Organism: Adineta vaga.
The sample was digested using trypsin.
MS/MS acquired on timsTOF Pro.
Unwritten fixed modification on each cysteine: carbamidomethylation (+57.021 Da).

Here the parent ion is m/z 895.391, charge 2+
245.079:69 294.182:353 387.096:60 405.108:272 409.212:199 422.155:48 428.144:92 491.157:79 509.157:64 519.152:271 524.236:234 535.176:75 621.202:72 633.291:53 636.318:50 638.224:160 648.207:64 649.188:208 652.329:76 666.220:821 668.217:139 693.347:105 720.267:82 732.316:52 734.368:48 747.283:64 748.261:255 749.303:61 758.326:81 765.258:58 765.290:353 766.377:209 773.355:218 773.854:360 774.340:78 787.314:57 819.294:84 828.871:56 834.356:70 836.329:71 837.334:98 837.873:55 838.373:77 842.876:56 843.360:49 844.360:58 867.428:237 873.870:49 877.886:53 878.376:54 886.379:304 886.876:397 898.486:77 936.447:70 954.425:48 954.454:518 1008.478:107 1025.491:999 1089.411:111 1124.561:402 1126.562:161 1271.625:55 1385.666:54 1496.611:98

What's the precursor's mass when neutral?
The neutral mass is 1788.767 Da, from (m/z − 1.00728) × 2.

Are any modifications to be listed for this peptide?
None to report.

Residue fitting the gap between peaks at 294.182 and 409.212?
A residue mass of 115.027, that of aspartate (D), matches the observed gap of 115.030.

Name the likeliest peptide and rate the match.
  DECNFVASTNKDDFK | very high, 99%

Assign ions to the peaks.
294.182 is y2, 409.212 is y3, 524.236 is y4, 652.329 is y5, 766.377 is y6, 867.428 is y7, 954.454 is y8, 1025.491 is y9, 1124.561 is y10, 1271.625 is y11, 636.318 is y11 2+, 1385.666 is y12, 693.347 is y12 2+, 773.355 is y13 2+, 837.873 is y14 2+, 245.079 is b2, 405.108 is b3, 519.152 is b4, 666.220 is b5, 765.290 is b6, 836.329 is b7, 1496.611 is b13, 936.447 is y8-H2O, 1008.478 is y9-NH3, 828.871 is y14-H2O 2+, 387.096 is b3-H2O, 648.207 is b5-H2O, 649.188 is b5-NH3, 747.283 is b6-H2O, 748.261 is b6-NH3, 819.294 is b7-NH3, 491.157 is a4, 638.224 is a5, 886.379 is prec-H2O 2+, 886.876 is prec-NH3 2+, 773.854 is y13 2+ M+1, 838.373 is y14 2+ M+1

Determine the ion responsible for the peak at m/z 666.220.
m/z 666.220 = b5; the first 5 residues (DECNF), charge 1+.

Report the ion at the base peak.
The ion at m/z 1025.491 is y9, corresponding to the last 9 residues (ASTNKDDFK), charge 1+.

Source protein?
Thioredoxin domain-containing protein (EDS130_LOCUS21348, A0A814QHJ9, Adineta ricciae), residues 180 to 194.

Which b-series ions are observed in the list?
b2, b3, b4, b5, b6, b7 and b13.